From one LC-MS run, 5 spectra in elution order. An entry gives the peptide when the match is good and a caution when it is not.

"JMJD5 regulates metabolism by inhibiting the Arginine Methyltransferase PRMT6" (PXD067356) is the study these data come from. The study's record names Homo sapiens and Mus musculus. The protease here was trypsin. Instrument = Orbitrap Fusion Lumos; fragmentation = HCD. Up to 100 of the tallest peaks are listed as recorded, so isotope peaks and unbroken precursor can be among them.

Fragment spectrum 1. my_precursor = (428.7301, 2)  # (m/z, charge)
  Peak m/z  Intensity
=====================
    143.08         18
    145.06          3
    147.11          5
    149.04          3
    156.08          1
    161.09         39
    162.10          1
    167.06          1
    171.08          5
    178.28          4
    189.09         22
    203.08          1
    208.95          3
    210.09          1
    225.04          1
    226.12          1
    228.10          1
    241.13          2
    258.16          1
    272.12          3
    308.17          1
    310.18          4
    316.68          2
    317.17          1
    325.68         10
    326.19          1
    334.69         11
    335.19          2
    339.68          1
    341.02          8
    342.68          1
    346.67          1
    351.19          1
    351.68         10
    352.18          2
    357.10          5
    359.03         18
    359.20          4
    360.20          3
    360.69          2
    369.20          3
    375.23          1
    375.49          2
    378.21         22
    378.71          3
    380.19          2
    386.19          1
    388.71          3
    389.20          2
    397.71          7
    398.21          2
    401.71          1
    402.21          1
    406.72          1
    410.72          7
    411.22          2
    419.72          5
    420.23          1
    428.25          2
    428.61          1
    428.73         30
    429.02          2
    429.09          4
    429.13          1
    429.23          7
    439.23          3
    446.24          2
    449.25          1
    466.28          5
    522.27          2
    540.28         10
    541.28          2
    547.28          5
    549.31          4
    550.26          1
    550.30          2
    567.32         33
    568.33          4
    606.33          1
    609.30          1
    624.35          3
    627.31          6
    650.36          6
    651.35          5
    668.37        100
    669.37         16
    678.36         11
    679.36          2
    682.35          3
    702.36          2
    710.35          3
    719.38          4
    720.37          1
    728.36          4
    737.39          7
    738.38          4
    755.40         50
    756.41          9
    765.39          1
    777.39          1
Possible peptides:
- TSTTRYK 0.99
Elemental formula: C36H61N11O13; Monoisotopic mass: 855.4450 Da; Error: +0.7 ppm; Intensity explained: 69%; Cleavages seen: 6 of 6
Peaks accounted for:
mz,ion
147.11,y1
310.18,y2
466.28,y3
567.32,y4
668.37,y5
334.69,y5(2+)
755.40,y6
378.21,y6(2+)
189.09,b2
547.28,b5
710.35,b6
449.25,y3-NH3
549.31,y4-H2O
550.30,y4-NH3
650.36,y5-H2O
651.35,y5-NH3
325.68,y5-H2O(2+)
737.39,y6-H2O
738.38,y6-NH3
369.20,y6-H2O(2+)
171.08,b2-H2O
272.12,b3-H2O
346.67,b6-H2O(2+)
161.09,a2
682.35,a6
419.72,precursor-H2O(2+)
428.73,precursor(2+)
258.16,internal-TR
359.20,internal-TTR
446.24,internal-STTR
522.27,internal-TTRY
162.10,a2 13C
326.19,y5-H2O(2+) 13C
335.19,y5(2+) 13C
378.71,y6(2+) 13C
420.23,precursor-H2O(2+) 13C
568.33,y4 13C
669.37,y5 13C
756.41,y6 13C

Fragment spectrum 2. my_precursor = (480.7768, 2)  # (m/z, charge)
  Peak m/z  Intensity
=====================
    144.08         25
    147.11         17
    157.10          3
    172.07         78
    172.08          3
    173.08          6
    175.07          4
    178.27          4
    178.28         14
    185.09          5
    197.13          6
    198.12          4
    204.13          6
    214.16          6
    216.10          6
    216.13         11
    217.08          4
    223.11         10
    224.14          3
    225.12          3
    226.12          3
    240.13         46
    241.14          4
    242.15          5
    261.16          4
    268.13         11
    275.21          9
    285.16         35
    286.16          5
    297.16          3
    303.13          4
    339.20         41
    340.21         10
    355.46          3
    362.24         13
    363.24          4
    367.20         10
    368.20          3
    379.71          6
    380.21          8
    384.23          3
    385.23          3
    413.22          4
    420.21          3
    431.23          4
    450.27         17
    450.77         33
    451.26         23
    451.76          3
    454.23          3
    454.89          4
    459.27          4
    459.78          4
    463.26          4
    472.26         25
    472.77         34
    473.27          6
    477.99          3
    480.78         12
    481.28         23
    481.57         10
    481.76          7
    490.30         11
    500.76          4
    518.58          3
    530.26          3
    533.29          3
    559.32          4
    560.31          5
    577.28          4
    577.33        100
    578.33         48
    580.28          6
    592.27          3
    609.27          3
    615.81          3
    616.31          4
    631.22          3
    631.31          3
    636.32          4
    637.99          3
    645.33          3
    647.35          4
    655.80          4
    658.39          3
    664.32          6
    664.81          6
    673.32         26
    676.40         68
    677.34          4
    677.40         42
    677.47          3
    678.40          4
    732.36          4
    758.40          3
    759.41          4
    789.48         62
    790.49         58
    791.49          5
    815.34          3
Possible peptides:
- (carb)-QLVSQSKK 0.80
- none of these 0.20
Peaks accounted for:
mz,ion
147.11,y1
275.21,y2
362.24,y3
490.30,y4
577.33,y5
676.40,y6
789.48,y7
172.07,b1
285.16,b2
384.23,b3
559.32,y5-H2O
560.31,y5-NH3
658.39,y6-H2O
268.13,b2-NH3
367.20,b3-NH3
454.23,b4-NH3
144.08,a1
472.26,precursor-NH3(2+)
198.12,internal-SK-H2O
216.10,internal-SQ
216.13,internal-SK
303.13,internal-SQS
431.23,internal-SQSK
173.08,b1 13C
286.16,b2 13C
363.24,y3 13C
368.20,b3-NH3 13C
578.33,y5 13C
677.40,y6 13C
678.40,y6 13C2
790.49,y7 13C
791.49,y7 13C2

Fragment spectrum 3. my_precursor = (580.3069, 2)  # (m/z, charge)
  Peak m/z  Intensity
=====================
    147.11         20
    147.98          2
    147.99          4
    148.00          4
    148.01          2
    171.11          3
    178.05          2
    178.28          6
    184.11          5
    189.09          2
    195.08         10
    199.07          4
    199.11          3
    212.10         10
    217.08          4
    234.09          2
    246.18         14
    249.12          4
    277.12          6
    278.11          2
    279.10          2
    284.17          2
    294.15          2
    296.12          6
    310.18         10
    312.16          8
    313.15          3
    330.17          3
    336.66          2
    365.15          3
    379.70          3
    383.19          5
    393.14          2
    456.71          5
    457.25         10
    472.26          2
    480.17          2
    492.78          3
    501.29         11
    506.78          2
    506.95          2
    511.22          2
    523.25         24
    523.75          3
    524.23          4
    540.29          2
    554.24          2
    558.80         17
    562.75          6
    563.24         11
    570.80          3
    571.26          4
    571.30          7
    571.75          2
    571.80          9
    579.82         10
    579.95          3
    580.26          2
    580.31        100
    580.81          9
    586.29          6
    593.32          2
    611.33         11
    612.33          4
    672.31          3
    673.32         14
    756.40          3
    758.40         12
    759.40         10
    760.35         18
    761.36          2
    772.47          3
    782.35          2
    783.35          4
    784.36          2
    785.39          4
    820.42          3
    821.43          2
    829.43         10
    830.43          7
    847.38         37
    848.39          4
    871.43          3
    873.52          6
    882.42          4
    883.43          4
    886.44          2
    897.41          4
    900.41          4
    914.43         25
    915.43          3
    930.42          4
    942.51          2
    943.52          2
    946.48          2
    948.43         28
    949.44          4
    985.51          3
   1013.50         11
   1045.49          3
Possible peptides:
- (carb)-DQTQRLEVK 0.85
- none of these 0.15
Elemental formula: C47H82N16O18; Monoisotopic mass: 1158.5993 Da; Error: -0.0 ppm; Intensity explained: 34%; Cleavages seen: 7 of 8
Peaks accounted for:
mz,ion
147.11,y1
246.18,y2
772.47,y6
873.52,y7
501.29,y8(2+)
672.31,b5
336.66,b5(2+)
785.39,b6
914.43,b7
1013.50,b8
492.78,y8-NH3(2+)
897.41,b7-NH3
886.44,a7
985.51,a8
571.30,precursor-H2O(2+)
571.80,precursor-NH3(2+)
580.31,precursor(2+)
580.81,precursor(2+) 13C
915.43,b7 13C

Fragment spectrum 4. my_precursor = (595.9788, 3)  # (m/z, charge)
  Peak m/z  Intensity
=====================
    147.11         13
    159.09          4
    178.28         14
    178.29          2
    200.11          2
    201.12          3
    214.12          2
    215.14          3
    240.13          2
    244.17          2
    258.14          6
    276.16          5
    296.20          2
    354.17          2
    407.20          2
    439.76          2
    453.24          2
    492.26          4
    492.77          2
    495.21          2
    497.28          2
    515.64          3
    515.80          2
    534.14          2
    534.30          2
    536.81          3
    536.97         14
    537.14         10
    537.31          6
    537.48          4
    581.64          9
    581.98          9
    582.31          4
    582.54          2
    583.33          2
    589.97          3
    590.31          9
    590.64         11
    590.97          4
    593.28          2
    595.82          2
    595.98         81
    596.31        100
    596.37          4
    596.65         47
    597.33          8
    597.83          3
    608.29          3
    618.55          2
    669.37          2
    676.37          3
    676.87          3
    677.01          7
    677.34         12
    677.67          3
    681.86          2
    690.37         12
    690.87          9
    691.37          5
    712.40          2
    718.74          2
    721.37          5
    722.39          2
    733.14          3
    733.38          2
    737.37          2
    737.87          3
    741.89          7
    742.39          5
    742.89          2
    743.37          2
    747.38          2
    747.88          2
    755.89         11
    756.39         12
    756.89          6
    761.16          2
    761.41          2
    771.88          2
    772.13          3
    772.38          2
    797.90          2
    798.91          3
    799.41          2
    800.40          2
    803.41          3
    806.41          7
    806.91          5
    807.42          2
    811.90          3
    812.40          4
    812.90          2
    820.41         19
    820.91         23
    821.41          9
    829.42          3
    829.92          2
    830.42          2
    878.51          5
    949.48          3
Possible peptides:
- (carb)-RIPSWSGRPIWMEK 0.85
- none of these 0.15
Elemental formula: C81H124N24O20S; Monoisotopic mass: 1784.9144 Da; Error: +0.1 ppm; Intensity explained: 64%; Cleavages seen: 8 of 13
Peaks accounted for:
mz,ion
147.11,y1
276.16,y2
407.20,y3
593.28,y4
803.41,y6
737.37,y12(2+)
200.11,b1
497.28,b4
492.26,b8(2+)
690.37,b11(2+)
755.89,b12(2+)
820.41,b13(2+)
258.14,y2-H2O
681.86,b11-NH3(2+)
747.38,b12-NH3(2+)
811.90,b13-NH3(2+)
589.97,precursor-H2O(3+)
590.31,precursor-NH3(3+)
595.98,precursor(3+)
159.09,W immonium
492.77,b8(2+) 13C
590.64,precursor-NH3(3+) 13C
590.97,precursor-NH3(3+) 13C2
596.31,precursor(3+) 13C
596.65,precursor(3+) 13C2
690.87,b11(2+) 13C
691.37,b11(2+) 13C2
737.87,y12(2+) 13C
747.88,b12-NH3(2+) 13C
756.39,b12(2+) 13C
756.89,b12(2+) 13C2
812.40,b13-NH3(2+) 13C
812.90,b13-NH3(2+) 13C2
820.91,b13(2+) 13C
821.41,b13(2+) 13C2

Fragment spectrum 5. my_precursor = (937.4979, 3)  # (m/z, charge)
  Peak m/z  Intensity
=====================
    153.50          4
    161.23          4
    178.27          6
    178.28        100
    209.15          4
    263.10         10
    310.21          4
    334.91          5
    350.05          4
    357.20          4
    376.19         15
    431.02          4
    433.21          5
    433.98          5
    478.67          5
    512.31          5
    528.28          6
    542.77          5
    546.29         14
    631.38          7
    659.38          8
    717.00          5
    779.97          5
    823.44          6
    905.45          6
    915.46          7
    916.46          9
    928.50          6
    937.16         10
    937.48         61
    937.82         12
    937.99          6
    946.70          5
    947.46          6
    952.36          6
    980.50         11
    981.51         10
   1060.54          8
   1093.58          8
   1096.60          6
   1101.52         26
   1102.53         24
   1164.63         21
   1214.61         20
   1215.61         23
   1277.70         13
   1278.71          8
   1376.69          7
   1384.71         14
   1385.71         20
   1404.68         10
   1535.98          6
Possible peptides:
- QLREYQELMNVKLALDIEIATYR picked at isotope +1 0.70
- QLREYQELMN(deam)VKLALDIEIATYR 0.20
Either deamidation, or the instrument picked a heavier isotope.
Peaks accounted for (first sequence):
mz,ion
980.50,y8
1093.58,y9
1164.63,y10
1277.70,y11
947.46,b7
1060.54,b8
1404.68,b11
823.44,b13(2+)
1376.69,a11
937.16,precursor(3+)
981.51,y8 13C
1278.71,y11 13C